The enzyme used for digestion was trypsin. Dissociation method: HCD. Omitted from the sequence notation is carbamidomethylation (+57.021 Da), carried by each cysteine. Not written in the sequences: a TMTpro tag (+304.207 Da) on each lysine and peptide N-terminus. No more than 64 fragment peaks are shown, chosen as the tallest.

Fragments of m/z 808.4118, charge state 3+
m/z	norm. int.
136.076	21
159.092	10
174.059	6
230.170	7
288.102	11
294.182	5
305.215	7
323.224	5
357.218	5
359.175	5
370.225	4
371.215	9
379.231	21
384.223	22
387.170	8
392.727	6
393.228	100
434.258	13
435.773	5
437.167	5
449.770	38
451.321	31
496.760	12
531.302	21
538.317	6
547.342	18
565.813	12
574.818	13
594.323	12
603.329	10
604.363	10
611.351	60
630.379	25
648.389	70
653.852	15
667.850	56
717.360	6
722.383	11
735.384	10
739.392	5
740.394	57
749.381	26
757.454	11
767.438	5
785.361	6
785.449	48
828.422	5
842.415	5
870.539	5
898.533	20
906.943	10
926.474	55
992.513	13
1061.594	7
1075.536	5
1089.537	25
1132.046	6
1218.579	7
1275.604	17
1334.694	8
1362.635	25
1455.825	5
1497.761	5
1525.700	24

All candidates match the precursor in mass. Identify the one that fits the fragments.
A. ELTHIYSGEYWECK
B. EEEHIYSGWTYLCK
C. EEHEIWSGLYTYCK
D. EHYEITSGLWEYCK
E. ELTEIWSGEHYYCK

ELTHIYSGEYWECK, candidate A. Counting the matched b and y ions gives 26 for A, 4 for B, 4 for C, 7 for D and 6 for E.

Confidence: near certain
Fragment assignments:
451.321,y1
611.351,y2
740.394,y3
926.474,y4
1089.537,y5
1218.579,y6
1275.604,y7
1362.635,y8
1525.700,y9
434.258,b1
547.342,b2
648.389,b3
785.449,b4
393.228,b4(2+)
898.533,b5
449.770,b5(2+)
1061.594,b6
531.302,b6(2+)
574.818,b7(2+)
603.329,b8(2+)
1334.694,b9
667.850,b9(2+)
1497.761,b10
749.381,b10(2+)
842.415,b11(2+)
906.943,b12(2+)
594.323,y2-NH3
722.383,y3-H2O
630.379,b3-H2O
767.438,b4-H2O
384.223,b4-H2O(2+)
565.813,b7-H2O(2+)
757.454,a4
870.539,a5
437.167,internal YSGE
136.076,Y immonium
159.092,W immonium
305.215,whole tag